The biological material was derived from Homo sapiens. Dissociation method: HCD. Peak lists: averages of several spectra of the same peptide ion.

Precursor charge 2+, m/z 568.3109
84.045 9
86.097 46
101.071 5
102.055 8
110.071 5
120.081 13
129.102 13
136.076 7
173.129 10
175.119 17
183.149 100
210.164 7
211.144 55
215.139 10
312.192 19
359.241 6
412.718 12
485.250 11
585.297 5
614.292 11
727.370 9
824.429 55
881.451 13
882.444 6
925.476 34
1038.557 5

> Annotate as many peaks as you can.
84.045: immonium E-H2O
86.097: immonium L/I
102.055: immonium E
120.081: immonium F
136.076: immonium Y
175.119: y1
183.149: a2
211.144: b2
215.139: int IT
312.192: b3
412.718: y6^2
485.250: y3
614.292: y4
727.370: y5
824.429: y6
925.476: y7
1038.557: y8

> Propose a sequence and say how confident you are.
PITPLEFYR, very high, 99%

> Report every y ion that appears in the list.
y1, y3, y4, y5, y6, y7 and y8.

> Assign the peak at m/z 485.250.
The ion y3 accounts for m/z 485.250: the last 3 residues (FYR), charge 1+.